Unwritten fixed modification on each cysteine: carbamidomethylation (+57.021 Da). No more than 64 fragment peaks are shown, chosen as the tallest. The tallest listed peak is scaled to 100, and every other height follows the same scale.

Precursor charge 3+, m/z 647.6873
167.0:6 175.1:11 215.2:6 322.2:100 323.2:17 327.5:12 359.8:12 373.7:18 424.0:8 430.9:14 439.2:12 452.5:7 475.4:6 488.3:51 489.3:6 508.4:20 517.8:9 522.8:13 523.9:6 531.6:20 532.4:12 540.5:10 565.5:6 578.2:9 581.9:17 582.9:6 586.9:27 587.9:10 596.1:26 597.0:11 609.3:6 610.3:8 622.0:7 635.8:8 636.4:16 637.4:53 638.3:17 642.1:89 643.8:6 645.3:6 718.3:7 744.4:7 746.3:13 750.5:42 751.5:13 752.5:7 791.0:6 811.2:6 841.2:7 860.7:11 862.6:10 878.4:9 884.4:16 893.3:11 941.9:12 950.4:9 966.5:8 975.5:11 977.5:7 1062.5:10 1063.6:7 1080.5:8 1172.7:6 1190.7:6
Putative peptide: RLGGLRPESPESLTSVSR (confidence 0.99)
Mods: none | Elemental formula: C81H141N27O28 | Monoisotopic mass: 1940.0439 Da | Precursor mass error: -2.0 ppm | Share of listed intensity explained: 23% | Cleavages seen: 7 of 17 | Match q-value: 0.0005 | Source protein: Coiled-coil domain-containing protein 86 (CCDC86, Q9H6F5) | Position in protein: 10-27 | Taxon: Homo sapiens | Measured neutral mass: 1940.040 Da
Assigned peaks: 175.1: y1; 878.4: y8; 975.5: y9; 488.3: y9++; 1062.5: y10; 893.3: y17++; 750.5: b7; 966.5: b9; 791.0: b15++; 522.8: y10-H2O++; 635.8: y12-H2O++; 862.6: b8-NH3; 636.4: b6-NH3 or y12-NH3++; 751.5: b7 isotope

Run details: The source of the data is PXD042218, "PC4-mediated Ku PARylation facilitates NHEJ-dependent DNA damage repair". Sample species: Homo sapiens. Recorded for this sample: strain: Huh7; material: cell lysate; treatment: immunoprecipitation with anti-PC4 antibody; extract: anti-PC4 immunoprecipitate. Cleavage enzyme: trypsin. Instrument and fragmentation method: Orbitrap Fusion, HCD. Fragments were measured at unit resolution, so match them within 0.5 m/z.